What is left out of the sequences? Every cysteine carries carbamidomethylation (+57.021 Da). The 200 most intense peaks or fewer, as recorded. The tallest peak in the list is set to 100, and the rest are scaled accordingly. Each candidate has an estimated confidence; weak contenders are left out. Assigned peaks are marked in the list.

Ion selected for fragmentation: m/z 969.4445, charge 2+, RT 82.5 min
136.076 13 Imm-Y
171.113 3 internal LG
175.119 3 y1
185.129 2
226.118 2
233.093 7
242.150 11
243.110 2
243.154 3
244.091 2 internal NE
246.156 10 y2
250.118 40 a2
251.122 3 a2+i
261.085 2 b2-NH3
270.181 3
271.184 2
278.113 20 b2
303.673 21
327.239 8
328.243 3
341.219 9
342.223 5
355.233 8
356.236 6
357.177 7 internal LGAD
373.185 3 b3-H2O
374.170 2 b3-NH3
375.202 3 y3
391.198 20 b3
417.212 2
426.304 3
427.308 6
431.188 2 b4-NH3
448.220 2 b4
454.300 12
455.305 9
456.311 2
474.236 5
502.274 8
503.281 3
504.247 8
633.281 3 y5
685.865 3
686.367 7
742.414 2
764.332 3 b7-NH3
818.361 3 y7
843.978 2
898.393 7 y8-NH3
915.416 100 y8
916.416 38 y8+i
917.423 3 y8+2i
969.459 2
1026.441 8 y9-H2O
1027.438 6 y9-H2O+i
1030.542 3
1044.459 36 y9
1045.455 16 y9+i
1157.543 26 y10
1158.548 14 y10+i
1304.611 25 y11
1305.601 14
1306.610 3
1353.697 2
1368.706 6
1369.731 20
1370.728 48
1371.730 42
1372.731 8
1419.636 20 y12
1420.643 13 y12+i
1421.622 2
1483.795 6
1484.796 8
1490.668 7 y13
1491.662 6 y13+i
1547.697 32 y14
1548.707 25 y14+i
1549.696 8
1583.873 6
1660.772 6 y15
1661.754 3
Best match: NYLGADFLEPANEEEAR
Estimated probability: 99%
Runners-up: nothing close
Modified residues: none | Calculated monoisotopic mass: 1936.8803 Da | Mass error: -3.0 ppm | Explained intensity: 61% | Order not fixed by the main ion series: N1-Y2, A11-N12
Apparently also in the isolation window: AIGLVIPELNGKLDGAAQR, charge 2, m/z 968.05; its peaks: 185.13 is b2; 242.15 is b3; 355.23 is b4; 454.30 is b5; 502.27 is y5

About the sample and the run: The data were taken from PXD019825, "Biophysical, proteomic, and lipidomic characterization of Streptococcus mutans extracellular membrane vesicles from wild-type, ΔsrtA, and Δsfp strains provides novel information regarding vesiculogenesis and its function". The sample analysed here came from Streptococcus mutans serotype C. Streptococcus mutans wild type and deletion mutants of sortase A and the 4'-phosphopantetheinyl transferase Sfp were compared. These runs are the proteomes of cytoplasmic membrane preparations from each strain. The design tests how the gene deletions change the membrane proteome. Bligh and Dyer protein extraction, trypsin/Lys-C digestion, nanoLC on C18 with a 260 min gradient, Q Exactive HF Orbitrap, label-free, data-dependent acquisition. The protein sample was treated with trypsin for digestion. Spectra were acquired on Q Exactive HF.